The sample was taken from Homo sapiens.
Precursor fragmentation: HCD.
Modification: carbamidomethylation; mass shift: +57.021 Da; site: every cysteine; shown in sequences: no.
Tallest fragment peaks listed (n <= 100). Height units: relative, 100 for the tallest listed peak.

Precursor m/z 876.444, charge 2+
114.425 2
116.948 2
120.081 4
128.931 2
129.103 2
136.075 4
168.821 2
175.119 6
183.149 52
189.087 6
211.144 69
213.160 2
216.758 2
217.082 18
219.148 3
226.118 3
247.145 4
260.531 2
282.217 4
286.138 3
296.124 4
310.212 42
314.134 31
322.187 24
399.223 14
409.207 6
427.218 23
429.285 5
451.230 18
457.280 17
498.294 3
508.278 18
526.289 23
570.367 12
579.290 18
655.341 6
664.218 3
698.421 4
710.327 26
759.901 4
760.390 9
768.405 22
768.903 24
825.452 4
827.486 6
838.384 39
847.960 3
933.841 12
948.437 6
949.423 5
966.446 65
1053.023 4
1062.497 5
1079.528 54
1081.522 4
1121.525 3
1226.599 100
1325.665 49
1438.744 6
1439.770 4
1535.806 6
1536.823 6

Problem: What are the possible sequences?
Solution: SEPIVFLQQMQEFR (secure)

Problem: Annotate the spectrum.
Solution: y1 (175.119), y2 (322.187), y3 (451.230), y4 (579.290), y5 (710.327), y6 (838.384), y7 (966.446), y8 (1079.528), y9 (1226.599), y10 (1325.665), y11 (1438.744), y12 (1535.806), y12^2 (768.405), b2 (217.082), b3 (314.134), b4 (427.218), b5 (526.289), y7-H2O (948.437), y7-NH3 (949.423), y8-NH3 (1062.497), b3-H2O (296.124), b4-H2O (409.207), b5-H2O (508.278), b6-H2O (655.341), a2 (189.087), a3 (286.138), a4 (399.223), a5 (498.294), int PI-CO (183.149), int PI (211.144), int IV (213.160), int VF-CO (219.148), int VF (247.145), int PIV (310.212), int PIVF (457.280), int PIVFL (570.367), int PIVFLQ (698.421), imm(F) (120.081), y12^2 13C (768.903)

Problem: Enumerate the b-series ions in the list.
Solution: b2, b3, b4 and b5.